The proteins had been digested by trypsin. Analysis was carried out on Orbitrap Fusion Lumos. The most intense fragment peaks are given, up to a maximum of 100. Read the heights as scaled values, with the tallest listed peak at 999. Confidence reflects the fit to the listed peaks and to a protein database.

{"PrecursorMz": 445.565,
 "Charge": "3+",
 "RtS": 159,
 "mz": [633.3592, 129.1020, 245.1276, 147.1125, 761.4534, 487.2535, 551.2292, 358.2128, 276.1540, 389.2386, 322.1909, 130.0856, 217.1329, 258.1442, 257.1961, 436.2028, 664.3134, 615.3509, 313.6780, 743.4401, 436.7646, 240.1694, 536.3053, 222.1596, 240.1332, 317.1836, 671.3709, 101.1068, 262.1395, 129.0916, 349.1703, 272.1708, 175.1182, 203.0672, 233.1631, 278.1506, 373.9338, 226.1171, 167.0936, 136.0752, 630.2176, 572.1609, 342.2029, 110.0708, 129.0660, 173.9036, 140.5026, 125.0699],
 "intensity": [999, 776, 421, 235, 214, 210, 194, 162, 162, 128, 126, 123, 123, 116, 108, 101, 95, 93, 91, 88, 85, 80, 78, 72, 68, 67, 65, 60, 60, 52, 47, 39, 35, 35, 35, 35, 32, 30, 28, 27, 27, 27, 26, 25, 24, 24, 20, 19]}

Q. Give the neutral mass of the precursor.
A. Result 1333.673 Da; calc: (m/z − 1.00728) × 3.

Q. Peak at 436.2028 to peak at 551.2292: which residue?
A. Spacing 115.0264 -> aspartate (D), residue mass 115.0269.

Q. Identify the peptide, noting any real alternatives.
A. KKEEGVIDSSDK, 0.99

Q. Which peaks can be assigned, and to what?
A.
101.1068  a1
129.1020  b2 2+
130.0856  y1-NH3
147.1125  y1
240.1694  b2-NH3
257.1961  b2
258.1442  b4 2+
262.1395  y2
349.1703  y3
436.2028  y4
551.2292  y5
664.3134  y6
671.3709  b6

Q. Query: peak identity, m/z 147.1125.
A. The peak at m/z 147.1125 belongs to y1, i.e. the last residue (K), charge 1+.